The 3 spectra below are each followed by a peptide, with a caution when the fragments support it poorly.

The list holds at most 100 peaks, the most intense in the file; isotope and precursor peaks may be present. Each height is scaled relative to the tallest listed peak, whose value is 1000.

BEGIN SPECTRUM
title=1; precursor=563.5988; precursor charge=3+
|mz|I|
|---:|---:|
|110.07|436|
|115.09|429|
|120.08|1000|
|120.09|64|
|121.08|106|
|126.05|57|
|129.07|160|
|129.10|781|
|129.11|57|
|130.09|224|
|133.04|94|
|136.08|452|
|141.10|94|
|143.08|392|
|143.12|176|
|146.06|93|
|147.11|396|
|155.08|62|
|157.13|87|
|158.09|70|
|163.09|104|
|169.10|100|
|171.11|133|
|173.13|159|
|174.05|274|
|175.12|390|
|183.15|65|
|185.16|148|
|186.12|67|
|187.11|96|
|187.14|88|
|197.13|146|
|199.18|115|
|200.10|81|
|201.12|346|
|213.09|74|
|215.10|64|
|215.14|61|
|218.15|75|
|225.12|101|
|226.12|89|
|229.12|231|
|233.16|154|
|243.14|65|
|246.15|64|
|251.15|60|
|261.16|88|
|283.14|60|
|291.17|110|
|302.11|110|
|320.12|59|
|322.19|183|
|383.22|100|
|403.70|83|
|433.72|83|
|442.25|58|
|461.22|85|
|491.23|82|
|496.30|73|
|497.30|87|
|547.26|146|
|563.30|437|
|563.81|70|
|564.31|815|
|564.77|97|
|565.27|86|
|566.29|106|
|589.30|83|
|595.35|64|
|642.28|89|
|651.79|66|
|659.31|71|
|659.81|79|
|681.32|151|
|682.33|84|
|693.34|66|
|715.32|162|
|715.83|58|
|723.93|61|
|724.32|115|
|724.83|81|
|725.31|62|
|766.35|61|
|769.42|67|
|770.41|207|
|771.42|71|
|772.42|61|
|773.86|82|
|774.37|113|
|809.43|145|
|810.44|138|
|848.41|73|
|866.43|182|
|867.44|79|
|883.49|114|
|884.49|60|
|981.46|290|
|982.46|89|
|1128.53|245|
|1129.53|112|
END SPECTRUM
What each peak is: 147.11 y1 | 291.17 y3 | 566.29 y5 | 681.32 y6 | 866.43 y8 | 433.72 y8^2 | 981.46 y9 | 491.23 y9^2 | 1128.53 y10 | 659.81 y11^2 | 724.32 y12^2 | 773.86 y13^2 | 143.08 b2 | 129.10 y1-H2O | 130.09 y1-NH3 | 848.41 y8-H2O | 715.32 y12-H2O^2 | 115.09 a2 | 320.12 int(FDG) | 120.08 imm F | 121.08 imm F M+1 | 682.33 y6 M+1 | 715.83 y12-H2O^2 M+1 | 982.46 y9 M+1 | 1129.53 y10 M+1
Call: AAVEW[Trp->Kynurenin]FDGKDFQGSK 0.90
Observed mass: 1687.775 Da

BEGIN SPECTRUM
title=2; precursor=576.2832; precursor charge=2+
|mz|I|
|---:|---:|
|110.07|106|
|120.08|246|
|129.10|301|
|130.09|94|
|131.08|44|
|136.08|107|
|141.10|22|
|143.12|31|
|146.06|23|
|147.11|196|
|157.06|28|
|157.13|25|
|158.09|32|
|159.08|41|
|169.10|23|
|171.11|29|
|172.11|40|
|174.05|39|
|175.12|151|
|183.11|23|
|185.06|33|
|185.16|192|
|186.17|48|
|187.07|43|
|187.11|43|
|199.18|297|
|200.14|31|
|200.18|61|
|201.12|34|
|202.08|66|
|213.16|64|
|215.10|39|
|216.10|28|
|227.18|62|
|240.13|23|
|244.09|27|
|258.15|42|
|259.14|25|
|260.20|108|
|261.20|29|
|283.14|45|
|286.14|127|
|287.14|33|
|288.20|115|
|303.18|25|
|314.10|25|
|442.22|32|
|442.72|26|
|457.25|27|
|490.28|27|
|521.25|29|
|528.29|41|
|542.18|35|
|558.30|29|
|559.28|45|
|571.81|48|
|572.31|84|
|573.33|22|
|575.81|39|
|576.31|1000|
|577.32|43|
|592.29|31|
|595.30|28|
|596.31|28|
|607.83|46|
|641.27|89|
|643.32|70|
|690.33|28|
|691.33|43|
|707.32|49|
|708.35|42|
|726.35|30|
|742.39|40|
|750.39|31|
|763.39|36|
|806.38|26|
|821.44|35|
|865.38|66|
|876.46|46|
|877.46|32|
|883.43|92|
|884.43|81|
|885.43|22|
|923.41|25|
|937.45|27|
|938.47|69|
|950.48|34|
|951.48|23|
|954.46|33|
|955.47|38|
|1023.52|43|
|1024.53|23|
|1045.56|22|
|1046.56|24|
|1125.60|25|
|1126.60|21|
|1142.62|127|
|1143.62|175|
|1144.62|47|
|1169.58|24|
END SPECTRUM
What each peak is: 147.11 y1 | 260.20 y2 | 821.44 y6 | 950.48 y7 | 202.08 b2 | 129.10 y1-H2O | 130.09 y1-NH3 | 691.33 y5-NH3 | 185.06 b2-NH3 | 314.10 b3-NH3 | 261.20 y2 M+1 | 951.48 y7 M+1
Call: SNELW[Dioxidation]TEIK 0.40
Observed mass: 1150.552 Da

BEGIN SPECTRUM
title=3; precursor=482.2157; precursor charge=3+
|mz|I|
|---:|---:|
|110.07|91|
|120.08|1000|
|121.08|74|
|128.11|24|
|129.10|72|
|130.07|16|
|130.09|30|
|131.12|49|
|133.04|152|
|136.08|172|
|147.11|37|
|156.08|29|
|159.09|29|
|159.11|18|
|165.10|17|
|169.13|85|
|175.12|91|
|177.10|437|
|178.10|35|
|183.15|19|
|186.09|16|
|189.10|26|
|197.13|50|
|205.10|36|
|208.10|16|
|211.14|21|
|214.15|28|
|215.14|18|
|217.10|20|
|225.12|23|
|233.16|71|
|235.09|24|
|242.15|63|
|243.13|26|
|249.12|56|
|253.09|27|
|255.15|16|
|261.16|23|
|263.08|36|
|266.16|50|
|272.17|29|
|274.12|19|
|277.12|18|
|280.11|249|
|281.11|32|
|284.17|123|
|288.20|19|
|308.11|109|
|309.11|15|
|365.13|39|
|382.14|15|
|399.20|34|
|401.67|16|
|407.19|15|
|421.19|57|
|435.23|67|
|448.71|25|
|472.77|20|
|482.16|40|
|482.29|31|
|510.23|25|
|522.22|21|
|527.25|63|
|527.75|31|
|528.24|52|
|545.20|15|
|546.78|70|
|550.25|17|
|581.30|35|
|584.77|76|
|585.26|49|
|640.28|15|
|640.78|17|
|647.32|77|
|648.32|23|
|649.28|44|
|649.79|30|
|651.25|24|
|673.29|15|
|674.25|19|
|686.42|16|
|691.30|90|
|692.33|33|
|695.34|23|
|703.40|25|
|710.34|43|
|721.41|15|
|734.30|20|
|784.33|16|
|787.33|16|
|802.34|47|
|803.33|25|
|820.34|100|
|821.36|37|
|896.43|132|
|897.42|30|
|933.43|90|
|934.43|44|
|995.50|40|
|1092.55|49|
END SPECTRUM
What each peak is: 147.11 y1 | 284.17 y2 | 399.20 y3 | 528.24 y4 | 691.30 y5 | 820.34 y6 | 933.43 y7 | 205.10 b2 | 365.13 b3 | 129.10 y1-H2O | 130.09 y1-NH3 | 266.16 y2-H2O | 510.23 y4-H2O | 673.29 y5-H2O | 802.34 y6-H2O | 401.67 y6-H2O^2 | 177.10 a2 | 215.14 int(LE-CO) | 225.12 int(LE-H2O) | 233.16 int(FL-CO) | 243.13 int(LE) | 253.09 int(DH) | 261.16 int(FL) | 280.11 int(FC[Carbamidomethyl]-CO) | 308.11 int(FC[Carbamidomethyl]) | 382.14 int(EDH) | 421.19 int(C[Carbamidomethyl]FL) | 545.20 int(YEDH) | 110.07 imm H | 120.08 imm F | 133.04 imm C(cam) | 136.08 imm Y | 121.08 imm F M+1 | 178.10 a2 M+1 | 281.11 int(FC[Carbamidomethyl]-CO) M+1 | 309.11 int(FC[Carbamidomethyl]) M+1 | 821.36 y6 M+1 | 934.43 y7 M+1
Call: GFC[Carbamidomethyl]FLEYEDHK 0.90
Observed mass: 1443.625 Da

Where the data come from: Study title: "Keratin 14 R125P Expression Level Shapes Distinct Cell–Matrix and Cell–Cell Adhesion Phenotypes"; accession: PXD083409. Sample species: Homo sapiens. Conditions of this sample: material: integrin adhesion complexes from keratinocytes; time: 72 h culture; extract: DTBP-crosslinked integrin adhesion complex isolation, in-gel trypsin digestion. The digest was prepared with trypsin. Mass spectrometer used: Q Exactive HF.